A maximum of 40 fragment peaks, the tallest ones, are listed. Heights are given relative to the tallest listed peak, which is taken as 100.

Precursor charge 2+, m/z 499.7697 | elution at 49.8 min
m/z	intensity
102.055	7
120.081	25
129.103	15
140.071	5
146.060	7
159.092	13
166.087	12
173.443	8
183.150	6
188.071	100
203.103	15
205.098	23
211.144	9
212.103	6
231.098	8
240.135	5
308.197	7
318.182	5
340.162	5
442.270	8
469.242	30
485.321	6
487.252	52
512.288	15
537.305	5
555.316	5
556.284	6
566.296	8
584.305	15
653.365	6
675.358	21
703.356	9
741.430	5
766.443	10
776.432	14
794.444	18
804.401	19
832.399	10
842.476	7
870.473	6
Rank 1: KEAGTPPLW 99%
Mods: none; Elemental formula: C47H71N11O13; Monoisotopic mass: 997.5233 Da; Mass error: +1.6 ppm; Bond coverage: 4 of 8; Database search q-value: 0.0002; Observed mass: 997.525 Da; Stretches of unproven order: K1-T5
Fragment annotation:
205.10  y1
318.18  y2
512.29  y4
487.25  b5
584.31  b6
794.44  b8
240.14  b2-H2O
469.24  b5-H2O
566.30  b6-H2O
776.43  b8-H2O
766.44  a8
308.20  int. PPL
102.06  imm. E
159.09  imm. W

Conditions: This sample is of Homo sapiens origin. HLA class I immunopeptidome of a patient-derived epithelioid mesothelioma cell line, explored to find candidate tumor antigens (cancer testis antigens, endogenous retrovirus-derived and modified peptides) for vaccines. HLA-I peptides were immunoprecipitated from one cell line and fractionated into 10 pooled RP-HPLC fractions, each analysed by LC-MS/MS. No enzymatic digestion preceded the measurement of these peptides. Mass spectrometer used: Orbitrap Fusion.